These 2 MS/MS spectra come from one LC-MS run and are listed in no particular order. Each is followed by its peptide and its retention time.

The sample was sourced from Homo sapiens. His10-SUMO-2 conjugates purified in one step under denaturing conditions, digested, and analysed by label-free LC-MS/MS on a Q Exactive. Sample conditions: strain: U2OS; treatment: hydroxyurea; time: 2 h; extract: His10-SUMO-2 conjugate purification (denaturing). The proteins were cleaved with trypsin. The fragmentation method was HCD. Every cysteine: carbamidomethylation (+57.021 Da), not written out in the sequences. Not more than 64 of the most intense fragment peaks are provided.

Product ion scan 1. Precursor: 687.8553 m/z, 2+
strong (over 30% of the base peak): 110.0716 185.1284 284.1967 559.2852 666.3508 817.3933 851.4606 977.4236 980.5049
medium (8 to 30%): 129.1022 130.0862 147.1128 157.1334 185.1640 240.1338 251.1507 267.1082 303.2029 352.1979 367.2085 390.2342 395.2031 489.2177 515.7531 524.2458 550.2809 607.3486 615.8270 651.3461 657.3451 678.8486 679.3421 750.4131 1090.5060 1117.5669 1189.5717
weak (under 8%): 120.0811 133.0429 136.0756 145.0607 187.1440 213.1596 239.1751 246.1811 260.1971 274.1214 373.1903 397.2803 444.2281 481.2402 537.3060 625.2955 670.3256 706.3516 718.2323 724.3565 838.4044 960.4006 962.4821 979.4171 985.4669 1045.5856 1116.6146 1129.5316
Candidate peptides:
* [Carbamyl]-TLHETVNFSGVK (prob. 0.99)
Interpreted peaks: 559.2852 y10^2, 980.5049 y9, 110.0716 Imm-H, 851.4606 y8, 679.3421 parent-NH3^2, 147.1128 y1, 395.2031 b3, 615.8270 y11^2, 524.2458 b4, 129.1022 y1-H2O, 1117.5669 y10, 678.8486 parent-H2O^2, 651.3461 y6, 550.2809 y10-H2O^2, 267.1082 internal HE, 367.2085 a3, 303.2029 y3, 750.4131 y7, 130.0862 y1-NH3, 251.1507 internal LH, 390.2342 y4, 240.1338 b2-H2O, 625.2955 b5, 120.0811 Imm-F, 537.3060 y5, 838.4044 b7, 145.0607 b1, 985.4669 b8, 1129.5316 b10, 481.2402 internal LHET, 724.3565 b6, 246.1811 y2, 706.3516 b6-H2O
RT (min): 59.8

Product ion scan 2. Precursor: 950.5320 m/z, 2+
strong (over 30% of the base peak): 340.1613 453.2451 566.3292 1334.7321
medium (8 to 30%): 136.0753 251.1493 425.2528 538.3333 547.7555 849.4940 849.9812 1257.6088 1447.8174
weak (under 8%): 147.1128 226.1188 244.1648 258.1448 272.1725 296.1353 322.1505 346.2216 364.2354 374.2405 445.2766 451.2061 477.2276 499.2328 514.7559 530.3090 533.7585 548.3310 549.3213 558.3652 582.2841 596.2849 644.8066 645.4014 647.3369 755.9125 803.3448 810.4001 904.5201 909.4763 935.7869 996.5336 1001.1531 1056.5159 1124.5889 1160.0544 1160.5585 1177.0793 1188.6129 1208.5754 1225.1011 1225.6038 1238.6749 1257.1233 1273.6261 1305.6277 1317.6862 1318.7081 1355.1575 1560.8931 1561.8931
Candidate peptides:
* TTHLLPIQSTYSLANIK (prob. 0.99)
Interpreted peaks: 1334.7321 y12, 453.2451 b4, 566.3292 b5, 340.1613 b3, 1447.8174 y13, 538.3333 a5, 849.4940 y15^2, 425.2528 a4, 251.1493 internal HL, 136.0753 Imm-Y, 1561.8931 y14 isotope, 1560.8931 y14, 322.1505 b3-H2O, 364.2354 internal HLL, 445.2766 y4, 996.5336 y9, 1124.5889 y10, 147.1128 y1, 1317.6862 y12-NH3, 374.2405 y3, 904.5201 b8, 645.4014 y6, 558.3652 y5
RT (min): 83.0